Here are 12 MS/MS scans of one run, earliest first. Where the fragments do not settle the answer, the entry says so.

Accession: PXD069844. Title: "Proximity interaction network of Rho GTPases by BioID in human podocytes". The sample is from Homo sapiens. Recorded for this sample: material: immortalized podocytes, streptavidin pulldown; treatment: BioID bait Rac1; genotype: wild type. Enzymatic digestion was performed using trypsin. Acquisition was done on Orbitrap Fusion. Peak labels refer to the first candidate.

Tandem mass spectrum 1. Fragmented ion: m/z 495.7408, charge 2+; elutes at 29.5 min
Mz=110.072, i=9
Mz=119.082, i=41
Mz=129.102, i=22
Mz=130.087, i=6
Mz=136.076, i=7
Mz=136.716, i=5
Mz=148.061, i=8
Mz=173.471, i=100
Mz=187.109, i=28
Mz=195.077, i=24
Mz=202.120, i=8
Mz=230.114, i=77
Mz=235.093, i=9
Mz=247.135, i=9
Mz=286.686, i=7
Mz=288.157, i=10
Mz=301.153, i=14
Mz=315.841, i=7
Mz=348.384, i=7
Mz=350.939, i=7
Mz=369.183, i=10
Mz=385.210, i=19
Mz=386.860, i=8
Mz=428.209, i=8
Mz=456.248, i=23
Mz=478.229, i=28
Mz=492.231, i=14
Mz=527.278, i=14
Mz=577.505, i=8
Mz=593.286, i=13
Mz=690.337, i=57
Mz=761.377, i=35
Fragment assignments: b2 230.11 | y6 690.34 | y7 761.38 | int(APTK(cm)) 456.25 | int(PTK(cm)) 385.21 | y4 492.23 | b3 301.15 | y5 593.29 | y2 235.09 | a2 202.12 | y1 148.06
Match: TQAPTK(cm)ASE
Confidence in the match: 70%
Competing matches: nothing close

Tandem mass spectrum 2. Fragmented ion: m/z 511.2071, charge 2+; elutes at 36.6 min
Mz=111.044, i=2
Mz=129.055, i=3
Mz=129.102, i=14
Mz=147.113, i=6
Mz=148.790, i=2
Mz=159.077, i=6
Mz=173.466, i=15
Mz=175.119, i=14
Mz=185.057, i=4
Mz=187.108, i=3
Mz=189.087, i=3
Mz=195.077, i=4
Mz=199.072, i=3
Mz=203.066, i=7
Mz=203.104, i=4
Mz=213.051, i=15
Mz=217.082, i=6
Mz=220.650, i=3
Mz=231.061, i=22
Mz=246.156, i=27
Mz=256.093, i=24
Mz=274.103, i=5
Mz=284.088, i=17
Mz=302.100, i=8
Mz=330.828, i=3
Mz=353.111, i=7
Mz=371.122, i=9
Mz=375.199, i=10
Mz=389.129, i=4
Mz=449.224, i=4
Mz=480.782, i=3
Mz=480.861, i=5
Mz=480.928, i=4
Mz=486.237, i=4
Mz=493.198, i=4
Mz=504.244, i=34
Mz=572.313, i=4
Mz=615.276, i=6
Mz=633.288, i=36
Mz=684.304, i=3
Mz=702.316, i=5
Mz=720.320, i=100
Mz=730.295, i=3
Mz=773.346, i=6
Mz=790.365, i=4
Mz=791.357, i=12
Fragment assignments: y6 720.32 | y5 633.29 | y4 504.24 | y2 246.16 | b2 231.06 | b3-H2O 284.09 | b2-H2O 213.05 | y1 175.12 | y7 791.36 | y3 375.20 | b4-H2O 371.12 | b3 302.10 | a2 203.07 | int(SA) 159.08 | y7-H2O 773.35 | int(SE) 217.08 | y5-H2O 615.28 | y6-H2O 702.32 | a3 274.10 | y4-H2O 486.24 | b4 389.13 | int(SE-H2O) 199.07 | int(SE-CO) 189.09
Match: (fo)-DSASEEEAR
Confidence in the match: 80%
Competing matches: DS(fo)ASEEEAR [5%]
The site of the modification is ambiguous.

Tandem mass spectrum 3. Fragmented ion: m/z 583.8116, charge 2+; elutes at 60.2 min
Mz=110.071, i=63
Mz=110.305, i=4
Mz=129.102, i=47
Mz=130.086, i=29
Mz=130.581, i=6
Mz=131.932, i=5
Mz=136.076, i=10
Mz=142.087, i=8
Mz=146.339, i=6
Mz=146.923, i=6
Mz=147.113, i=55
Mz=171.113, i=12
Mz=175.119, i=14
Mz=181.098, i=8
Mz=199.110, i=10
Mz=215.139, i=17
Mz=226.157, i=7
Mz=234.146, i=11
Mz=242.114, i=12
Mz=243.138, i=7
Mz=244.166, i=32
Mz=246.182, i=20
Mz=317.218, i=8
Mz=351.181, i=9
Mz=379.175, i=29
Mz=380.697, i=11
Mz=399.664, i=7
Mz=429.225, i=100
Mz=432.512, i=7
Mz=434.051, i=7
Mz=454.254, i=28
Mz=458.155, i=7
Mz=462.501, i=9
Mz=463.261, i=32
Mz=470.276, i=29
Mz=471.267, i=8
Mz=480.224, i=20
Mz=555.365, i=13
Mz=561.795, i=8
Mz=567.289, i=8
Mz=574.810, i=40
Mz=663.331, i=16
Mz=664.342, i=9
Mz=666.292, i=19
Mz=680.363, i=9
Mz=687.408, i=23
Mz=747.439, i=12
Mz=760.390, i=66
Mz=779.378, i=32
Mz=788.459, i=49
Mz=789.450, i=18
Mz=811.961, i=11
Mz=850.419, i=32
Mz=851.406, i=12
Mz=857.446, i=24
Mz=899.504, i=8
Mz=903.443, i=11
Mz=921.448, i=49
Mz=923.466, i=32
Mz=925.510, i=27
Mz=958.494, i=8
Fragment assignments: immonium H 110.07 | y1 147.11 | y8 788.46 | b9 921.45 | y1-H2O 129.10 | prec-H2O²⁺ 574.81 | b7 779.38 | y9²⁺ 463.26 | b8 850.42 | b3 379.18 | y1-NH3 130.09 | y9-H2O²⁺ 454.25 | y9 925.51 | y7 687.41 | b4 480.22 | y2 246.18 | b6 666.29 | int(AV) 171.11 | b2 242.11 | b9-H2O 903.44 | a3 351.18 | y3 317.22
Match: (fo)-NVHTGELAAVK
Confidence in the match: 85%
Competing matches: nothing close

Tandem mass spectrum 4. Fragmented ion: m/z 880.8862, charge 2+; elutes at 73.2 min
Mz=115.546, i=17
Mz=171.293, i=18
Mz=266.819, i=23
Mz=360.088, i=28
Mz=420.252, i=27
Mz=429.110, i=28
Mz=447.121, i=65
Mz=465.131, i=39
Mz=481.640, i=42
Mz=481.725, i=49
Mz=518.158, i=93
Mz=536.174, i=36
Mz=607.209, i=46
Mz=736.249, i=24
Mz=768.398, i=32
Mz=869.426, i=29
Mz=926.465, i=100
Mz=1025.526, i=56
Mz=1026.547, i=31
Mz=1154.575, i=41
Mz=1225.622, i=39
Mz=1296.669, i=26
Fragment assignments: y9 926.47 | b5-H2O 518.16 | b4-H2O 447.12 | y10 1025.53 | b6 607.21 | y11 1154.58 | b4 465.13 | y12 1225.62 | b5 536.17 | y7 768.40 | y8 869.43 | b3-H2O 360.09 | y4 420.25 | y13 1296.67 | b7 736.25
Match: (fo)-DSM(ox)SAAEVGTGQYATTK
Confidence in the match: 85%
Competing matches: nothing close

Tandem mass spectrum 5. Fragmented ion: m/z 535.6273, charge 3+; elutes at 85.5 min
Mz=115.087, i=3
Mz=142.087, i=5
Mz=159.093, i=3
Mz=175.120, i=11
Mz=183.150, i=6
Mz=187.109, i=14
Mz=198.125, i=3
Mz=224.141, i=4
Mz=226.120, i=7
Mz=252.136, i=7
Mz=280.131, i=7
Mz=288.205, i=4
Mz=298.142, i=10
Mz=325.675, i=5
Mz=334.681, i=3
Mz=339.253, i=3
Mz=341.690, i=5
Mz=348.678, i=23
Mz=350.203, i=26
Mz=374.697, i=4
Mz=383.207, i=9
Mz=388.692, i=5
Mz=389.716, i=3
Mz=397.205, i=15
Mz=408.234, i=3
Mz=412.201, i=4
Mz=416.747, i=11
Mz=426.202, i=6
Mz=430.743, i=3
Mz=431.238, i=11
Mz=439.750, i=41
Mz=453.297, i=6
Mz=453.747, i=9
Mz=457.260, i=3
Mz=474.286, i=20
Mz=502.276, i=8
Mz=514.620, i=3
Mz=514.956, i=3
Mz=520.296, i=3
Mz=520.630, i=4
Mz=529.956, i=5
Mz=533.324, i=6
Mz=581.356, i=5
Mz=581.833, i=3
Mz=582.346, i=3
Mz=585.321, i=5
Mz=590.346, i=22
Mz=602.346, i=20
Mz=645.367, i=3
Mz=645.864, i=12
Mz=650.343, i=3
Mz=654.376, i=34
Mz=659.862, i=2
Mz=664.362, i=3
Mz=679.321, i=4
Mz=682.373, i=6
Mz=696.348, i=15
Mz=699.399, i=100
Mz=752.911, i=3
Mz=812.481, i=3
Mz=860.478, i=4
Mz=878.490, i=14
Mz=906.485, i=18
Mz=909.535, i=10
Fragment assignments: no ion series assigned
Match: unidentified

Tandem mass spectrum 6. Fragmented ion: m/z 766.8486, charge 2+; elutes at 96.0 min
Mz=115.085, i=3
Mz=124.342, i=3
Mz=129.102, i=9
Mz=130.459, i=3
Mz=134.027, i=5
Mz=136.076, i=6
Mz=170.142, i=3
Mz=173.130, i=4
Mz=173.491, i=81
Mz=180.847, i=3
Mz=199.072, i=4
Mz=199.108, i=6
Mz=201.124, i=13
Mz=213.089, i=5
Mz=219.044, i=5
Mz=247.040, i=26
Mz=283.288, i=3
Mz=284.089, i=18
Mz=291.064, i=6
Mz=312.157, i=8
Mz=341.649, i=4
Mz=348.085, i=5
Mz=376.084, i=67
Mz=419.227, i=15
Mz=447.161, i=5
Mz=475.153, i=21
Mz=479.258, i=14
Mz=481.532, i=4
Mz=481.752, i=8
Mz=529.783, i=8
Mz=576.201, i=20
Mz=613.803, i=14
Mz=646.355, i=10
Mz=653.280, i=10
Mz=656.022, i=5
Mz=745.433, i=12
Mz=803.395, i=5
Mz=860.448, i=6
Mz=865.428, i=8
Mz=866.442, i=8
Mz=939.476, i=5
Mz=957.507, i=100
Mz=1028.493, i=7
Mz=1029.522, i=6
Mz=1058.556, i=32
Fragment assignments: y9 957.51 | b3 376.08 | y10 1058.56 | b2 247.04 | b4 475.15 | b5 576.20 | y4 419.23 | y9²⁺ 479.26 | int(VT) 201.12 | y7 745.43 | y6 646.36 | y1-H2O 129.10 | int(PDV) 312.16 | y10²⁺ 529.78 | int(TP) 199.11 | y8 860.45 | int(C(cm)E) 291.06 | a2 219.04 | a4 447.16 | a3 348.09 | int(PD) 213.09 | int(VT-CO) 173.13
Match: (fo)-GC(cm)EVTPDVNISGQK
Confidence in the match: 90%
Competing matches: nothing close

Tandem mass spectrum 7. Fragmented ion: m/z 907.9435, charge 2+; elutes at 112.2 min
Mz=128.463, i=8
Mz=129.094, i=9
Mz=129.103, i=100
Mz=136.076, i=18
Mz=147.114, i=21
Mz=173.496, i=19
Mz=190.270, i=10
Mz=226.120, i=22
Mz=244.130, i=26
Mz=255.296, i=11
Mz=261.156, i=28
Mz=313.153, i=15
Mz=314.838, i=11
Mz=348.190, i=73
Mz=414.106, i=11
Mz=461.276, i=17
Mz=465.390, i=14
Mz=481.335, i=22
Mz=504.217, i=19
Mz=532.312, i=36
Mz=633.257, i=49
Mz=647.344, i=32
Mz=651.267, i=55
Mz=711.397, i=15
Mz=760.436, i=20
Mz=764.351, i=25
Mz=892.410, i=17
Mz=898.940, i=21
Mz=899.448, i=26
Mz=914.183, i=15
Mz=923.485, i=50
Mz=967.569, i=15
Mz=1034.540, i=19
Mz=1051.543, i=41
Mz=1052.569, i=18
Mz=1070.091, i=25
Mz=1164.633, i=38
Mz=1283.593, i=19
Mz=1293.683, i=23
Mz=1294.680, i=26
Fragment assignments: y1-H2O 129.10 | y3 348.19 | b5 651.27 | y8 923.49 | b5-H2O 633.26 | y9 1051.54 | y10 1164.63 | y5 532.31 | y6 647.34 | y2 261.16 | prec-NH3²⁺ 899.45 | y11 isotope 1294.68 | y2-NH3 244.13 | b6 764.35 | y11 1293.68 | y1 147.11 | prec-H2O²⁺ 898.94 | y7 760.44 | b4-H2O 504.22 | b10 1283.59 | immonium Y 136.08 | y4 461.28 | b7 892.41 | y12²⁺ 711.40
Match: (fo)-YSDKELQYIDAISNK
Confidence in the match: 85%
Competing matches: nothing close

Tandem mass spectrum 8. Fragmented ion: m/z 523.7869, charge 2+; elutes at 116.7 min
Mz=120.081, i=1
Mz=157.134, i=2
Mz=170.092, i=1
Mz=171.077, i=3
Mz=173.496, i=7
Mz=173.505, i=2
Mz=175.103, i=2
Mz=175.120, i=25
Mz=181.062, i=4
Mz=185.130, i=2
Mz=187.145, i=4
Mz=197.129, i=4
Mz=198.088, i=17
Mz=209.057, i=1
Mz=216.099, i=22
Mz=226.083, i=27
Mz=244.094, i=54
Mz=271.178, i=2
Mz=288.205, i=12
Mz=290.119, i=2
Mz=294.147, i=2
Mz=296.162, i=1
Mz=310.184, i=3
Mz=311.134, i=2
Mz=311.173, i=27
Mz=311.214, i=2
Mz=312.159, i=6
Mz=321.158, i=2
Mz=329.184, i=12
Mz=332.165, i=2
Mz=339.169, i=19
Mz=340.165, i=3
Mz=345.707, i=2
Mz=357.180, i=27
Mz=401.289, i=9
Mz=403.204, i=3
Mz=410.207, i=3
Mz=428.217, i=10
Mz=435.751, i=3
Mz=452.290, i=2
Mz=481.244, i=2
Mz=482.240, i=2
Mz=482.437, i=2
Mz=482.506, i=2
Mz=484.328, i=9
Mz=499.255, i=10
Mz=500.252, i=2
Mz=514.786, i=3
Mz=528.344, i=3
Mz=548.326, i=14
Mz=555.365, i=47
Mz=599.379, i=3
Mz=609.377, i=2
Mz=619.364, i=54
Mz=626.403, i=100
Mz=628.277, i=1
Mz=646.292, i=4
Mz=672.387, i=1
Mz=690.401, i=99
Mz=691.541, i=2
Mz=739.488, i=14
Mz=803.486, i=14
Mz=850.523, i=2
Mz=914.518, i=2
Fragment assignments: y6-CH4SO 626.40 | y6 690.40 | b2 244.09 | y5 619.36 | y5-CH4SO 555.37 | b3 357.18 | b2-H2O 226.08 | y1 175.12 | a2 216.10 | b3-H2O 339.17 | y7-CH4SO 739.49 | y4 548.33 | y7 803.49 | y2 288.21 | a3 329.18 | b4 428.22 | b5 499.26 | y4-CH4SO 484.33 | y3 401.29 | b6 646.29 | b4-H2O 410.21 | y5²⁺ 310.18 | prec-H2O²⁺ 514.79 | int(LAAM(ox)) 403.20 | b5-H2O 481.24 | int(AAM(ox)) 290.12 | y2-NH3 271.18 | int(LA) 185.13 | int(LA-CO) 157.13 | y6²⁺ 345.71 | int(AM(ox)L) 332.17 | b6-H2O 628.28
Match: (fo)-NTLAAM(ox)LIR
Confidence in the match: 80%
Competing matches: NT(fo)LAAM(ox)LIR [10%]
The site of the modification is ambiguous.

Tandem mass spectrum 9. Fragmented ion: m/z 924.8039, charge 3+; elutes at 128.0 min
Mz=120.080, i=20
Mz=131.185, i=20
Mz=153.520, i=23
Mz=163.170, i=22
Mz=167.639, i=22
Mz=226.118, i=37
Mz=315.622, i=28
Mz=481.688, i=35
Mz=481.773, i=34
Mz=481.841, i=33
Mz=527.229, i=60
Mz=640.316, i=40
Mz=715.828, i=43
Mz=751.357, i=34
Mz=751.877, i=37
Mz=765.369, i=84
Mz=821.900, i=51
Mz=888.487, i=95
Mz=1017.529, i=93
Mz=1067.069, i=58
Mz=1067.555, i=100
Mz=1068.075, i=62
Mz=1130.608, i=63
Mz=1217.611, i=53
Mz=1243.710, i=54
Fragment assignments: y8 888.49 | y9 1017.53 | b16²⁺ 765.37 | y10 1130.61 | int(PGAWD) 527.23 | y21²⁺ 1067.07 | y11 1243.71 | y23²⁺ 1217.61 | b17²⁺ 821.90 | b15²⁺ 715.83 | b6 640.32
Match: LPGAWDPAAHQGGN(deam)GVLLEGELIDVSR
Confidence in the match: 85%
Competing matches: nothing close

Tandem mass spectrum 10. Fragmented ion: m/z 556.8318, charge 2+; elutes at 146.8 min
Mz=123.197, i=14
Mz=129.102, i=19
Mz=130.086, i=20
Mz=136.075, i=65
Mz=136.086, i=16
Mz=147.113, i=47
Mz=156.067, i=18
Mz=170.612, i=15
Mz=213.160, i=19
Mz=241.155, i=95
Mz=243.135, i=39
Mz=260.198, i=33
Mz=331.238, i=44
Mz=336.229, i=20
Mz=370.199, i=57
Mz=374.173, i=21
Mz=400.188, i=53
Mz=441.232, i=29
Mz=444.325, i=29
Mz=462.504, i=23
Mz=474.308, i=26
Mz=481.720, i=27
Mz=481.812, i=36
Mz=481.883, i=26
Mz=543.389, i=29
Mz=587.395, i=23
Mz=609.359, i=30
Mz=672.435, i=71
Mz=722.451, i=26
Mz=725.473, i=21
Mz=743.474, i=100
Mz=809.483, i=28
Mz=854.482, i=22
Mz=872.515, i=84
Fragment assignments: y7 743.47 | b2 241.16 | y8 872.52 | y6 672.44 | b3 370.20 | y1 147.11 | y3 331.24 | int(LE) 243.14 | y2 260.20 | y4 444.33 | b4 441.23 | y5 543.39 | y1-NH3 130.09 | y1-H2O 129.10 | a2 213.16
Match: (fo)-VLEAEVLALK
Confidence in the match: 90%
Competing matches: nothing close

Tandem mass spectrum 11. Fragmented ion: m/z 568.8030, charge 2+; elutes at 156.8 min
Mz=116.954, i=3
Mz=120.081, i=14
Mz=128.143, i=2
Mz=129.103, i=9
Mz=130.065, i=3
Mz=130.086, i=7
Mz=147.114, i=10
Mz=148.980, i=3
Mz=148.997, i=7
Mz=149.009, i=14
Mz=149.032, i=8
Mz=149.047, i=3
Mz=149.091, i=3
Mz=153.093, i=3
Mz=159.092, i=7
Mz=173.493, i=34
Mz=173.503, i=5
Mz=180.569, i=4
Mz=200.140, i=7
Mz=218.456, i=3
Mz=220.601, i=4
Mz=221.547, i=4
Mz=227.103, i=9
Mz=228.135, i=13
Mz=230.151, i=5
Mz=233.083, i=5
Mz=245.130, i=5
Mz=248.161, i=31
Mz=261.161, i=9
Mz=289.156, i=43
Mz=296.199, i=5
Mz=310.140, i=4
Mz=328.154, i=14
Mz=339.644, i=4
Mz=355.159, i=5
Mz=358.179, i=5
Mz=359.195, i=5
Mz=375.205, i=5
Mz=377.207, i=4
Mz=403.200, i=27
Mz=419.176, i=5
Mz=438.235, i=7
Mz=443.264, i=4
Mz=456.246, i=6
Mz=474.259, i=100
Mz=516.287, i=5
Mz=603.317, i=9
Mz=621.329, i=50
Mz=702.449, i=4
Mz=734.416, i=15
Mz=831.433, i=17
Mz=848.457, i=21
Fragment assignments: y4 474.26 | y5 621.33 | b2 289.16 | y2 248.16 | b3 403.20 | y7 848.46 | y7-NH3 831.43 | y6 734.42 | immonium F 120.08 | int(PET) 328.15 | int(IN) 228.14 | y1 147.11 | y1-H2O 129.10 | a2 261.16 | int(PE) 227.10 | y5-H2O 603.32 | int(IN-CO) 200.14 | y1-NH3 130.09 | y4-H2O 456.25 | b4 516.29 | a3 375.21 | y2-H2O 230.15 | y3-H2O 359.20 | int(FP) 245.13 | y3 377.21 | int(PET-H2O) 310.14
Match: (fo)-FINLFPETK
Confidence in the match: 85%
Competing matches: nothing close

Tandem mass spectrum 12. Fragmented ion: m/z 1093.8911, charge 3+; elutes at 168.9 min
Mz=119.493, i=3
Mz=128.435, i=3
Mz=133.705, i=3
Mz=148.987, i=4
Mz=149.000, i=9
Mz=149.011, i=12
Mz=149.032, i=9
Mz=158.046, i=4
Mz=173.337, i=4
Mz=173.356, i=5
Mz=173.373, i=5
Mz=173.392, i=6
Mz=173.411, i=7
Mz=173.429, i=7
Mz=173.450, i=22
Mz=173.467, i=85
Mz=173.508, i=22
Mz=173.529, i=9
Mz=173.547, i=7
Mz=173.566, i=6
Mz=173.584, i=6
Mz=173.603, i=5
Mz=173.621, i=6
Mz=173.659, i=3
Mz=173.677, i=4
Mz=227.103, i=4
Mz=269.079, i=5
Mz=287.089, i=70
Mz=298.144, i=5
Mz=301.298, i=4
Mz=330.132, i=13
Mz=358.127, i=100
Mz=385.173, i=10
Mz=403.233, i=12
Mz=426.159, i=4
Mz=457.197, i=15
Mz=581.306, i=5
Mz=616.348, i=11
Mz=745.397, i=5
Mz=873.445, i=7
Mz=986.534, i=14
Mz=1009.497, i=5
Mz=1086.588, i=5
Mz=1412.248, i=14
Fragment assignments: b3 358.13 | b2 287.09 | b4 457.20 | y28²⁺ 1412.25 | y9 986.53 | a3 330.13 | y4 403.23 | y6 616.35 | int(PEAS) 385.17 | y8 873.45 | y7 745.40 | int(PEA) 298.14 | b2-H2O 269.08 | int(PE) 227.10 | b1 158.05
Match: (fo)-EEAVPEASPVTQAGASVITVETVIQENVGAQK
Confidence in the match: 40%
Competing matches: nothing close